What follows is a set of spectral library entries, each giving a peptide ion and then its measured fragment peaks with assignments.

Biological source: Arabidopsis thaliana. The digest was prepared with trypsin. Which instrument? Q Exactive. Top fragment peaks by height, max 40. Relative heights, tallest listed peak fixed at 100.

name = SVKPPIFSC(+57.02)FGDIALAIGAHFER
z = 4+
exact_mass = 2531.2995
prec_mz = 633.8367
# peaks
120.082, 99.2 = Imm-F
129.103, 47.7
133.044, 16.3 = Imm-C(cam)
136.076, 5.2
157.134, 10.5 = int IA-28
159.114, 43.7 = a2
175.119, 11.2 = y1
185.129, 15.3 = int IA
187.109, 14.8 = b2
229.119, 5.7 = int DI
241.160, 12.6
280.112, 11.9
286.141, 12.6 = y4-17^2
308.198, 12.7 = int PPI
320.125, 15.6 = int FGD
357.178, 16.1 = int GDIA
415.221, 12.2 = y7^2
436.292, 15.2 = int KPPI
450.741, 13.8 = y8^2
451.234, 16.2 = y3
455.267, 6.0 = int PPIF
504.250, 5.9
507.282, 13.3 = y9^2
542.801, 11.6 = y10^2
583.363, 5.5
588.290, 17.1 = y4
622.396, 33.2 = b6
659.328, 16.7 = y5
670.394, 9.5
685.360, 14.4 = y13^2
716.353, 100.0 = y6
769.463, 12.8 = b7
829.437, 46.4 = y7
838.489, 9.0 = b8-18
900.475, 89.6 = y8
1013.561, 37.0 = y9
1014.552, 21.2
1016.510, 5.4
1021.448, 9.6
1084.598, 38.1 = y10
P(correct): 0.99

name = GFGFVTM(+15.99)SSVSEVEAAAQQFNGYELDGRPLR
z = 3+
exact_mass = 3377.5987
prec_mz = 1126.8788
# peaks
120.082, 53.6 = Imm-F
175.120, 12.9 = y1
177.103, 40.4 = a2
205.098, 41.6 = b2
259.146, 14.0
262.120, 60.4 = b3
299.694, 17.6 = y5^2
307.145, 15.3
361.189, 12.0
364.167, 10.4
381.194, 60.1 = a4
385.258, 14.3 = y3
406.214, 13.7
409.188, 29.2 = b4
463.239, 12.7
480.264, 32.9 = a5
508.259, 9.9 = b5
598.382, 100.0 = y5
882.451, 12.0 = y15^2
918.474, 10.7
953.490, 22.2 = y17^2
1018.007, 18.7 = y18^2
1067.547, 19.4 = y19^2
1132.075, 15.8 = y20^2
1132.563, 18.6
1175.588, 67.1 = y21^2
1225.121, 27.8 = y22^2
1268.637, 41.0 = y23^2
1303.156, 12.6 = y24-18^2
1312.141, 81.5 = y24^2
1314.122, 10.0
1353.659, 35.2 = y25-64^2
1385.658, 28.0 = y25^2
1387.141, 14.3
1395.680, 16.4
1404.184, 83.3 = y26-64^2
1427.674, 12.4 = y26-17^2
1436.182, 71.3 = y26^2
1453.718, 23.2 = y27-64^2
1485.721, 19.6 = y27^2
P(correct): 0.99

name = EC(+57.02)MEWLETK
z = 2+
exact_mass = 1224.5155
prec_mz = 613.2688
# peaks
120.082, 75.2
129.067, 36.1
129.103, 100.0 = y1-18
130.087, 29.1 = y1-17
131.119, 19.9
136.077, 49.2
147.114, 42.6 = y1
155.083, 13.5
159.093, 13.0 = Imm-W
173.129, 14.4
175.120, 37.2
187.109, 98.6
187.145, 17.5
201.124, 17.6
228.135, 16.1
244.095, 13.4
248.162, 23.8 = y2
261.092, 14.0
272.072, 21.3 = b2-18
288.205, 13.7
359.194, 18.1 = y3-18
377.205, 13.3 = y3
414.273, 30.5
456.260, 71.0
490.290, 15.5 = y4
513.343, 13.0
569.346, 19.3
601.373, 21.8
676.376, 22.5 = y5
682.433, 30.0
714.395, 39.9
781.503, 16.3
785.433, 28.7
805.416, 15.7 = y6
884.506, 19.1
910.574, 59.9
922.493, 28.3
936.462, 17.5 = y7
998.552, 13.1
1122.611, 23.1
P(correct): 0.99

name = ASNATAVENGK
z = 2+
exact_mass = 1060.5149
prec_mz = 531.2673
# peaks
129.103, 41.4 = y1-18
130.087, 20.4 = y1-17
131.082, 17.5 = a2
147.114, 38.1 = y1
158.093, 25.1 = int NA-28
159.077, 14.5 = b2
173.093, 10.6 = int AT
175.120, 44.6
181.062, 23.0
186.088, 13.6 = int NA
198.088, 41.6
202.083, 14.9 = int SN
204.136, 20.8 = y2
238.084, 12.8
254.115, 10.3
255.111, 41.9 = b3-18
258.145, 14.3
272.129, 11.7
272.174, 10.8
273.120, 34.8 = b3
276.158, 10.5
316.164, 11.5 = a4
318.178, 34.3 = y3
344.158, 10.8 = b4
357.216, 12.9
368.197, 20.5
412.185, 11.2
416.265, 12.5
429.212, 17.5 = y4-18
430.200, 10.4 = y4-17
447.223, 40.7 = y4
448.220, 11.6
468.259, 100.0
514.256, 21.7
533.303, 19.3
546.290, 43.2 = y5
617.329, 65.3 = y6
718.376, 78.7 = y7
789.415, 26.9 = y8
903.461, 12.1 = y9
P(correct): 0.99

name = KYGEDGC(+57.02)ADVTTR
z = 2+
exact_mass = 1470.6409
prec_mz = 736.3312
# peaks
129.103, 88.6
136.076, 13.3 = Imm-Y
175.120, 19.1 = y1
187.145, 7.2
215.140, 6.1
221.092, 4.5 = int YG
245.078, 4.0 = int ED
247.145, 14.2
259.093, 3.7
274.156, 7.0 = b2-18
275.140, 4.7 = b2-17
276.167, 4.3 = y2
292.167, 13.9 = b2
326.114, 4.2
377.216, 10.7 = y3
465.162, 4.4 = int YGED
476.285, 42.7 = y4
478.231, 4.2 = b4
536.253, 15.7
591.314, 7.9 = y5
593.258, 15.8 = b5
636.284, 8.1
662.351, 13.8 = y6
672.293, 4.0
707.359, 5.3
719.304, 4.5
720.290, 3.7
727.326, 8.0 = parent-18^2
727.820, 16.7 = parent-17^2
822.386, 8.7 = y7
879.404, 62.4 = y8
881.396, 5.4
994.431, 38.7 = y9
996.383, 15.5 = b9
997.374, 4.8
1095.445, 5.0 = b10
1123.476, 12.0 = y10
1163.480, 4.1 = y11-17
1180.495, 100.0 = y11
1343.559, 65.9 = y12
P(correct): 0.99